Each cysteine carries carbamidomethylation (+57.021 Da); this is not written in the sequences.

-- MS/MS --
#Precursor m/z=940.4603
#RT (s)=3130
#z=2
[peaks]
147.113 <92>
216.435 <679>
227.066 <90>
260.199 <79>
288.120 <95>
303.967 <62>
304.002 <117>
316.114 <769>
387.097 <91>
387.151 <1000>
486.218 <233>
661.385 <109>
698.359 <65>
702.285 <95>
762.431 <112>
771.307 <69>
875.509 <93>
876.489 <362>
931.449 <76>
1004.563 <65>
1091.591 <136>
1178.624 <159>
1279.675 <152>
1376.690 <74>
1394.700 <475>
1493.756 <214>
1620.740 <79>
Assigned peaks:
| m/z | ion |
|---|---|
| 147.113 | y(1) +K |
| 260.199 | y(2) +I |
| 1394.700 | y(12) |
| 1493.756 | y(13) +V |
| 316.114 | b(3) +EGE |
| 387.151 | b(4) +A |
| 486.218 | b(5) +V |
| 1620.740 | b(15) |
| 1376.690 | y(12)-18 |
| 288.120 | a(3) |
| 931.449 | parent-18(2+) |
Peptide: EGEAVEAIVEESETFIK
Estimated probability: 0.90
Modifications: none | Theoretical neutral mass: 1878.9099 Da | Matched intensity: 56% | Bonds covered: 5 of 16 | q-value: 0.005 | Taxon: Bos taurus | Measured neutral mass: 1878.906 Da

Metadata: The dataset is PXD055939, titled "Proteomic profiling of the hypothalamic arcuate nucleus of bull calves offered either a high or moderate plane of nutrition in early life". This sample is of Bos taurus origin. Conditions of this sample: material: hypothalamic arcuate nucleus. The digesting enzyme was trypsin. Run on Q Exactive HF, fragmented with HCD.